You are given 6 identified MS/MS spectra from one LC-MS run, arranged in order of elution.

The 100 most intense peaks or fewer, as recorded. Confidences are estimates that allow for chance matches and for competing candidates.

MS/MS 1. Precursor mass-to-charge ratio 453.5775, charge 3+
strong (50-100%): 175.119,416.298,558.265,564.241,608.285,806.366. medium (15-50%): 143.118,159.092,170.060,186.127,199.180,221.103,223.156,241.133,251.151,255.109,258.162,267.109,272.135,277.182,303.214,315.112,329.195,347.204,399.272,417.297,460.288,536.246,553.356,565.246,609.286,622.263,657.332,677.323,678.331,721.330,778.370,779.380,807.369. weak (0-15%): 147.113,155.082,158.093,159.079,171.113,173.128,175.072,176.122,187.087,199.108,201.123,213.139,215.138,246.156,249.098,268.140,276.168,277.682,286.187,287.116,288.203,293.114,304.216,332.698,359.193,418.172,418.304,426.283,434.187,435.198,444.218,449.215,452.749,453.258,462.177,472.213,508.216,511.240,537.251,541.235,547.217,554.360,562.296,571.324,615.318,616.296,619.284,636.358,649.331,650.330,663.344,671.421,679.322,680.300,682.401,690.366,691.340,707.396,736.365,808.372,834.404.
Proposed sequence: DRYELEHLKR, probability 99%
Formula: C59H95N19O18 | Protein's organism: Madurella mycetomatis | Order not fixed by the main ion series: D1-R2
Explained peaks: 158.093 is y1-NH3+; 175.119 is y1+; 176.122 is y1+ M+1; 255.109 is b2-NH3+; 272.135 is b2+; 277.182 is y4++; 277.682 is y4++ M+1; 286.187 is y2-NH3+; 303.214 is y2+; 304.216 is y2+ M+1; 332.698 is y5-H2O++; 399.272 is y3-NH3+; 416.298 is y3+; 418.172 is b3-NH3+; 435.198 is b3+; 449.215 is int. RYE; 472.213 is b7++; 536.246 is a4+; 537.251 is a4+ M+1; 547.217 is b4-NH3+; 553.356 is y4+; 554.360 is y4+ M+1; 562.296 is int. RYEL; 564.241 is b4+; 565.246 is b4+ M+1; 649.331 is a5+; 650.330 is a5+ M+1; 677.323 is b5+; 678.331 is b5+ M+1; 682.401 is y5+; 778.370 is a6+; 779.380 is a6+ M+1; 806.366 is b6+; 807.369 is b6+ M+1; 808.372 is b6+ M+2

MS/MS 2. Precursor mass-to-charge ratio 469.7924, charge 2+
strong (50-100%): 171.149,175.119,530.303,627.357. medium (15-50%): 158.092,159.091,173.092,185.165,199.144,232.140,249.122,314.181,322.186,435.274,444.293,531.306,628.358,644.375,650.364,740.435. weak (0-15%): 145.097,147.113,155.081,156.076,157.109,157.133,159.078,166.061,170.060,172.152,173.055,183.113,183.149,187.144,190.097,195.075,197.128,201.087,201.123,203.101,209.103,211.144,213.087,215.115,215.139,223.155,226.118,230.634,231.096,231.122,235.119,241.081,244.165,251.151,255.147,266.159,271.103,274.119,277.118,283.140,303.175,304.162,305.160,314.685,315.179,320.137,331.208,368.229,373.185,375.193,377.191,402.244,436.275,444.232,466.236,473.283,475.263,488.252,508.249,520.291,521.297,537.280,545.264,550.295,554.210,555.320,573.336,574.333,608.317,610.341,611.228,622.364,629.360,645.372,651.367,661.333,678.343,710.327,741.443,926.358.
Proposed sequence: VVLPGAGLGR, probability 99%
Formula: C42H75N13O11 | Protein's organism: Madurella mycetomatis | Order not fixed by the main ion series: G7-L8
Explained peaks: 157.109 is y1-H2O+; 158.092 is y1-NH3+; 171.149 is a2+; 172.152 is a2+ M+1; 175.119 is y1+; 199.144 is b2+; 215.115 is y2-NH3+; 226.118 is int. PGA; 232.140 is y2+; 283.140 is int. PGAG; 314.181 is y7++; 314.685 is y7++ M+1; 402.244 is y4+; 473.283 is y5+; 530.303 is y6+; 531.306 is y6+ M+1; 627.357 is y7+; 628.358 is y7+ M+1; 629.360 is y7+ M+2; 740.435 is y8+; 741.443 is y8+ M+1
Further peaks fit a co-eluting peptide: KHEAALIAEIVGR (3+), giving 266.159 is b2+; 331.208 is y3+; 444.293 is y4+; 537.280 is b5+; 573.336 is y5+; 644.375 is y6+; 650.364 is b6+

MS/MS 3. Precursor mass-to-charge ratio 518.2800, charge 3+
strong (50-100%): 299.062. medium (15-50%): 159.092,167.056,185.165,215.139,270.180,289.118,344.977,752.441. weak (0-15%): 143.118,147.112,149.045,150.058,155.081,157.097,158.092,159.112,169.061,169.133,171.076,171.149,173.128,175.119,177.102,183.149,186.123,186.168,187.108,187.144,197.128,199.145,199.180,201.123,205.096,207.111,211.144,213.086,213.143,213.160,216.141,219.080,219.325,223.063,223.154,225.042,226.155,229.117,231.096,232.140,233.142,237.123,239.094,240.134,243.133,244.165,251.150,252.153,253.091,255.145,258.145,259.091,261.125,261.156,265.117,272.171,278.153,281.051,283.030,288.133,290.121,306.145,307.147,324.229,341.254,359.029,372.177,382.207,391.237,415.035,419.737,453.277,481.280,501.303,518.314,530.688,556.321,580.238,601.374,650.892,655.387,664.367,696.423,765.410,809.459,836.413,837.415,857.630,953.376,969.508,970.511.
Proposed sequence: LEEIVGFTYEKPK, probability 90%
Formula: C73H113N15O22 | Protein's organism: Madurella mycetomatis | Order not fixed by the main ion series: L1-E2, I4-V5, G6-F7, E10-K11
Explained peaks: 147.112 is y1+; 215.139 is a2+; 216.141 is a2+ M+1; 226.155 is y2-H2O+; 243.133 is b2+; 244.165 is y2+; 251.150 is y4++; 372.177 is b3+; 501.303 is y4+; 664.367 is y5+; 765.410 is y6+; 969.508 is y8+; 970.511 is y8+ M+1

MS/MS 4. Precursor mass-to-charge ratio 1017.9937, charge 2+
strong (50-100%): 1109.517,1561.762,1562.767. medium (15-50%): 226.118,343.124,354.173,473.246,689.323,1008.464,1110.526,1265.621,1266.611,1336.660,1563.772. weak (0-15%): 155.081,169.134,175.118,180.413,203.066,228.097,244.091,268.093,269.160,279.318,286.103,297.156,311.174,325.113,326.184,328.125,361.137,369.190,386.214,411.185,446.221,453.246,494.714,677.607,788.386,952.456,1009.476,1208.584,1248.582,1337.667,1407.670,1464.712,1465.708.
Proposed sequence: DSTGLPGAAGVTGYVSESPNR, probability 99%
Formula: C85H135N25O33 | Protein's organism: Madurella mycetomatis | Order not fixed by the main ion series: D1-S2, T3-G4, G13-Y14, S16-E17, P19-N20
Explained peaks: 155.081 is int. PG; 175.118 is y1+; 203.066 is b2+; 226.118 is int. PGA; 286.103 is b3-H2O+; 297.156 is int. PGAA; 343.124 is b4-H2O+; 361.137 is b4+; 369.190 is y3-NH3+; 386.214 is y3+; 453.246 is int. PGAAGV; 473.246 is y4+; 689.323 is y6+; 788.386 is y7+; 1008.464 is y9+; 1009.476 is y9+ M+1; 1109.517 is y10+; 1110.526 is y10+ M+1; 1208.584 is y11+; 1248.582 is y12-NH3+; 1265.621 is y12+; 1336.660 is y13+; 1337.667 is y13+ M+1; 1407.670 is y14+; 1464.712 is y15+; 1465.708 is y15+ M+1; 1561.762 is y16+; 1562.767 is y16+ M+1; 1563.772 is y16+ M+2

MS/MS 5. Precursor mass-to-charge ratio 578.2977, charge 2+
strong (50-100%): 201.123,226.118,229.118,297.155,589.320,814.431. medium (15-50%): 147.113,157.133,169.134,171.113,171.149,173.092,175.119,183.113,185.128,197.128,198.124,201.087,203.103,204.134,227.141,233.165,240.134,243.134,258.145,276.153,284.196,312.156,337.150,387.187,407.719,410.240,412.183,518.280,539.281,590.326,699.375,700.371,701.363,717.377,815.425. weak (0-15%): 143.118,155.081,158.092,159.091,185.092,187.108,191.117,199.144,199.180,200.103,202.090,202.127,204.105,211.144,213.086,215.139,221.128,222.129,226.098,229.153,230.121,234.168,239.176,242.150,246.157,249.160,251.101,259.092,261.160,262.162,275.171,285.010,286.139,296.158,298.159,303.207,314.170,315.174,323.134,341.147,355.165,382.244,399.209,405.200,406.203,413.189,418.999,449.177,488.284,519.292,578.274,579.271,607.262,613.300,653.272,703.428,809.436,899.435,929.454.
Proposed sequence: (+42.01)-ALDPQALEEK, probability 99%
Formula: C50H82N12O19 | Protein's organism: Madurella mycetomatis | Order not fixed by the main ion series: A1-L2
Explained peaks: 147.113 is y1+; 199.144 is a2+; 227.141 is b2+; 258.145 is y2-H2O+; 276.153 is y2+; 297.155 is int. PQA; 298.159 is int. PQA M+1; 314.170 is a3+; 341.147 is int. DPQ; 387.187 is y3-H2O+; 399.209 is y7-NH3++; 405.200 is y3+; 407.719 is y7++; 410.240 is int. PQAL; 412.183 is int. DPQA; 413.189 is int. DPQA M+1; 518.280 is y4+; 539.281 is int. PQALE; 589.320 is y5+; 590.326 is y5+ M+1; 699.375 is y6-H2O+; 717.377 is y6+; 814.431 is y7+; 929.454 is y8+

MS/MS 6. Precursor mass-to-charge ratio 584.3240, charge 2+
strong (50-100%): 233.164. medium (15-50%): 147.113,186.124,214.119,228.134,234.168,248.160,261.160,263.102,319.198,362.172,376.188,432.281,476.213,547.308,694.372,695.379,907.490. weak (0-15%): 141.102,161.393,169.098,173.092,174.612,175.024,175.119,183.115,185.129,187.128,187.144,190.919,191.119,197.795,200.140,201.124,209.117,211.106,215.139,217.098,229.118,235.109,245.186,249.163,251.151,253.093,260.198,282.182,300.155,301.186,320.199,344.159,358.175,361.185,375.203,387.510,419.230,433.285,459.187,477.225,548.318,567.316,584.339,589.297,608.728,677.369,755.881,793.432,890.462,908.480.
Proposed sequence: FLNVFDLATK, probability 99%
Formula: C56H86N12O15 | Protein's organism: Madurella mycetomatis | Order not fixed by the main ion series: F1-L2
Explained peaks: 147.113 is y1+; 173.092 is int. AT; 185.129 is int. LA; 186.124 is int. NV-CO; 187.128 is int. NV-CO M+1; 200.140 is int. LN-CO; 201.124 is int. DL-CO; 214.119 is int. NV; 228.134 is int. LN; 229.118 is int. DL; 233.164 is a2+; 234.168 is a2+ M+1; 235.109 is int. FD-CO; 248.160 is y2+; 249.163 is y2+ M+1; 261.160 is b2+; 263.102 is int. FD; 300.155 is int. DLA; 301.186 is y3-H2O+; 319.198 is y3+; 320.199 is y3+ M+1; 358.175 is b3-NH3+; 361.185 is int. NVF; 362.172 is int. VFD; 375.203 is b3+; 376.188 is int. FDL; 432.281 is y4+; 433.285 is y4+ M+1; 476.213 is int. NVFD; 547.308 is y5+; 694.372 is y6+; 695.379 is y6+ M+1; 890.462 is y8-NH3+; 907.490 is y8+

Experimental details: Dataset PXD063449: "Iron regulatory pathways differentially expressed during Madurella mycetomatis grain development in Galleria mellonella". Sample origin: Madurella mycetomatis. Conditions of this sample: strain: MM55; material: mycelia; treatment: iron limitation; time: 7 days; medium: iron-deplete yeast nitrogen base with glucose and glutamine, pH 6.5; extract: SDS lysate, FASP tryptic digest. Cleaved with trypsin. Spectra were recorded on Q Exactive using HCD fragmentation.